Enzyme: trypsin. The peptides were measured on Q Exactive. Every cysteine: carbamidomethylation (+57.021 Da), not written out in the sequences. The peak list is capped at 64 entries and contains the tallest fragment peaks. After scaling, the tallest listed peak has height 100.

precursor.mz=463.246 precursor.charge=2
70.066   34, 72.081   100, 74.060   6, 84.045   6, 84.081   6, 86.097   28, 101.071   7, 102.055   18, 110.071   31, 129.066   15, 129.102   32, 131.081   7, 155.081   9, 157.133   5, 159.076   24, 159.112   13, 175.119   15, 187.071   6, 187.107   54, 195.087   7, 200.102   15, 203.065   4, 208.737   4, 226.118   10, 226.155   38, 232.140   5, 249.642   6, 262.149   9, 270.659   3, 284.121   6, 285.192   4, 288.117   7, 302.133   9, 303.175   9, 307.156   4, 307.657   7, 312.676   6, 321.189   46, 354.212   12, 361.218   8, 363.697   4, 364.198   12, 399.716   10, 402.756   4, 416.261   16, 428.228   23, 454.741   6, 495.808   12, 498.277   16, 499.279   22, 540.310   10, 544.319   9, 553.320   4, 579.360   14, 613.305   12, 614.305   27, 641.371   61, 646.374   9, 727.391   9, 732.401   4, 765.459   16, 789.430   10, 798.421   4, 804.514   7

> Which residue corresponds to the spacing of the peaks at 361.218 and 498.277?
Spacing 137.059 -> histidine (H), residue mass 137.059.

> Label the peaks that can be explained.
175.119: y_1 +R, 262.149: y_2 +S, 361.218: y_3 +V, 498.277: y_4 +H, 249.642: y_4++, 613.305: y_5 +D, 307.156: y_5++, 363.697: y_6++ +L, 129.066: b_2 +AG, 200.102: b_3 +A, 101.071: a_2, 72.081: immonium V, 86.097: immonium L/I, 110.071: immonium H

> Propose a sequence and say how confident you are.
1. AGALDHVSR: near certain, 99%

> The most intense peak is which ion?
The peak at m/z 72.081 comes from immonium V, that is, the immonium ion of valine.

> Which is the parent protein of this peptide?
NAD-dependent aldehyde dehydrogenase (RAM_03975, A0A9R0NRG6), residues 69 to 77 (other genes whose proteins hold it: 1).